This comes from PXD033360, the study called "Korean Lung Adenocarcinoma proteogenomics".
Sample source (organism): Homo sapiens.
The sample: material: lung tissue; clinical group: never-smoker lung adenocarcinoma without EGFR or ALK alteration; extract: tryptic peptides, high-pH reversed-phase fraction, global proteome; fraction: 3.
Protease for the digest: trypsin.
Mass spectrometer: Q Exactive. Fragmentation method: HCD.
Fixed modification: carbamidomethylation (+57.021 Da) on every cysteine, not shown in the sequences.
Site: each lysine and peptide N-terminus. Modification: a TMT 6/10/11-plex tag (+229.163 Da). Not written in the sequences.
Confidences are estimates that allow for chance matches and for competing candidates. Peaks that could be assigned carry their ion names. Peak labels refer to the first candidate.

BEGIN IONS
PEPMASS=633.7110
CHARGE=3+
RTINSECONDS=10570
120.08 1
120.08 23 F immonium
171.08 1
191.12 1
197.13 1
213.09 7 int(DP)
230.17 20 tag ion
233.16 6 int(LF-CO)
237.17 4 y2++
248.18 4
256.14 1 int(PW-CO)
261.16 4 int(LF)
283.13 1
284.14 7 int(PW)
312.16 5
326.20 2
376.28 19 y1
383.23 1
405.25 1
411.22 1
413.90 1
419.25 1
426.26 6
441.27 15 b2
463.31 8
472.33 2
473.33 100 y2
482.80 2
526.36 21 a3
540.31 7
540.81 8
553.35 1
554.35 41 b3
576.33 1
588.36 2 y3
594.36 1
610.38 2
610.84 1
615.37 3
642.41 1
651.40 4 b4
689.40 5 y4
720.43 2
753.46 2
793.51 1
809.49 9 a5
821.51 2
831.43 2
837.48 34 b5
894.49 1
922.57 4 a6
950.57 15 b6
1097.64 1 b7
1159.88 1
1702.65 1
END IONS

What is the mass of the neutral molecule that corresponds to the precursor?
The neutral mass is 1898.111 Da, from (m/z − 1.00728) × 3.

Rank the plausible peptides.
PNIPWLFLTDPK (prob. 99%)